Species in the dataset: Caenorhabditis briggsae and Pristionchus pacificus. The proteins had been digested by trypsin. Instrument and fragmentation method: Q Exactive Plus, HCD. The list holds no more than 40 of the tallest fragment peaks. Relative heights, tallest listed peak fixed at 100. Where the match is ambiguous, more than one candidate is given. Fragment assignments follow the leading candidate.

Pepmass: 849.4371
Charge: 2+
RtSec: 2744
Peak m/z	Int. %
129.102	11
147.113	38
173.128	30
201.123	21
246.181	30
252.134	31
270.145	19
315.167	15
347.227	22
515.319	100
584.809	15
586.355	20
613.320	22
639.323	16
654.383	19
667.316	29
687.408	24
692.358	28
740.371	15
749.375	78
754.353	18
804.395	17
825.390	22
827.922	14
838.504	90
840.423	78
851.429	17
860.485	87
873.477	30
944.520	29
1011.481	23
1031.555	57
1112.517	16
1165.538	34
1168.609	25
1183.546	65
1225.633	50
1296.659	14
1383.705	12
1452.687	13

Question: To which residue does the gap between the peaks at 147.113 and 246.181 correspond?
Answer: The observed gap, 99.068, agrees with the residue mass of valine (V), 99.068.

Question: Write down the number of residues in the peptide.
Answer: 17 residues long.

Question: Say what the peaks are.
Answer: 147.11 is y1 +K; 246.18 is y2 +V; 347.23 is y3 +T; 515.32 is y5 +PA; 586.36 is y6 +A; 687.41 is y7 +T; 873.48 is y8 +W; 944.52 is y9 +A; 1031.56 is y10 +S; 1168.61 is y11 +H; 584.81 is y11^2; 1225.63 is y12 +G; 613.32 is y12^2; 1296.66 is y13 +A; 1383.71 is y14 +S; 692.36 is y14^2; 749.38 is y15^2 +N; 201.12 is b2 +TV; 315.17 is b3 +N; 667.32 is b7; 754.35 is b8 +S; 825.39 is b9 +A; 1112.52 is b11 +WT; 1183.55 is b12 +A; 1452.69 is b15 +PAT; 129.10 is y1-18; 740.37 is y15-18^2; 1165.54 is b12-18; 173.13 is a2; 639.32 is a7; 840.42 is precursor-18^2; 252.13 is int(TAP-18); 270.15 is int(TAP)

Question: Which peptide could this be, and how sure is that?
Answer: TVNSAGHSAWTAPATVK
Posterior probability: 0.99

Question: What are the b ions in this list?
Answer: b2, b3, b7, b8, b9, b11, b12 and b15.